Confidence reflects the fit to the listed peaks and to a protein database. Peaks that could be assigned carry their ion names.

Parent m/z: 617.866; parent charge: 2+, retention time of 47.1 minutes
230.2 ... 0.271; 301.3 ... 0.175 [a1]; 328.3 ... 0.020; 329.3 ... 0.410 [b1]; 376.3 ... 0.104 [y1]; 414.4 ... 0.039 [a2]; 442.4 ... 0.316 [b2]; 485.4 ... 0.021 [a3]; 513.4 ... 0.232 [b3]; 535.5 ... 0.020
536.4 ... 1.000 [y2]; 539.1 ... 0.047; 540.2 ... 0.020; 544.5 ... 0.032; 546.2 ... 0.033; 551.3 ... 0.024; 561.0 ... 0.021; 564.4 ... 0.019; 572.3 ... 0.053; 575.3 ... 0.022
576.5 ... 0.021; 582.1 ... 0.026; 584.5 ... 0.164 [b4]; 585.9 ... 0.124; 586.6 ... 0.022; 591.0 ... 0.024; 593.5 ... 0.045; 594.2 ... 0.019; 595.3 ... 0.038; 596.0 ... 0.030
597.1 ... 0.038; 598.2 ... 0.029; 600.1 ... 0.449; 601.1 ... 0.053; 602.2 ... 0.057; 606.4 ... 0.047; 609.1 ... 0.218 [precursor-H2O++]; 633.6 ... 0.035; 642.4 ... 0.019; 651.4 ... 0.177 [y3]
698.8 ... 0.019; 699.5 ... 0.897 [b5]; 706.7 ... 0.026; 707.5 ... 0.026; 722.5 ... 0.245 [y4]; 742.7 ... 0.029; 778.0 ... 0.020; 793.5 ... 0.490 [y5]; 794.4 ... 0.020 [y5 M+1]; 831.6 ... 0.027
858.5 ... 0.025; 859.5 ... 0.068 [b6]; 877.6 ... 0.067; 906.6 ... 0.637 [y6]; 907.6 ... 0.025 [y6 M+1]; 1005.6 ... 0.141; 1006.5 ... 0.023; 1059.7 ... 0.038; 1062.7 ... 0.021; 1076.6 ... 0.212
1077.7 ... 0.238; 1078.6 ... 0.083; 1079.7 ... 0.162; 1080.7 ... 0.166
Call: (+229.16)-VIAADC(+57.02)K(+229.16)
P(correct): 99%
Elemental formula: C48[13C]8H97N11[15N]2O15S
Intensity explained: 64%
Bonds covered: 6 of 6
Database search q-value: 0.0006
Organism: Homo sapiens

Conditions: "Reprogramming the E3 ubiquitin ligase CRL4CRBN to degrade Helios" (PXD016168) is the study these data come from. Derived from Homo sapiens. Digestion: trypsin. How were the spectra acquired? On Orbitrap Fusion Lumos, using CID. Fragments were measured at unit resolution, so match them within 0.5 m/z.